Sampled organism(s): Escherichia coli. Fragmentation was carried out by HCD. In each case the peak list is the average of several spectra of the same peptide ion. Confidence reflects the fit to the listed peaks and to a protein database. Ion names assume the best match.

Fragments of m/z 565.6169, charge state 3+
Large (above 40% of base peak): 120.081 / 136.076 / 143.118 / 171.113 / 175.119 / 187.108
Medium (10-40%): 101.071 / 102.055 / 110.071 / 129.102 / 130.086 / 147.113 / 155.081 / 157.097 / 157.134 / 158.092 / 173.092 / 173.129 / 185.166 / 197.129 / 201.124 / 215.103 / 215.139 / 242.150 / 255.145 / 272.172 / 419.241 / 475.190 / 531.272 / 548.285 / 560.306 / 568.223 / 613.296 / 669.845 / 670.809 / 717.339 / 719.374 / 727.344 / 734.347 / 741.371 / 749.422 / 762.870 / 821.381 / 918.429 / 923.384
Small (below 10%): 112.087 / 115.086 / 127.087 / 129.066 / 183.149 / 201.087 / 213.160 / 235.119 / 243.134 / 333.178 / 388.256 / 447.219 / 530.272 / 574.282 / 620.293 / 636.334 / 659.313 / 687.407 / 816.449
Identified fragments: 175.119 [y1 +R], 272.172 [y2 +P], 419.241 [y3 +F], 548.285 [y4 +E], 734.347 [y6 +GE], 821.381 [y7 +S], 918.429 [y8 +P], 670.809 [y12 2+], 727.344 [y13 2+ +I], 762.870 [y14 2+ +A], 171.113 [b2 +GL], 242.150 [b3 +A], 158.092 [y1-NH3], 255.145 [y2-NH3], 530.272 [y4-H2O], 659.313 [y5-H2O], 143.118 [a2], 155.081 [internal-TA-H2O], 173.092 [internal-TA], 102.055 [imm E], 112.087 [imm R-NH3], 120.081 [imm F]
Ranking: {"GLAIDTALPSGEEFPR with a sodium ion in place of a proton (+21.982 Da) (unlocalised)": 0.99}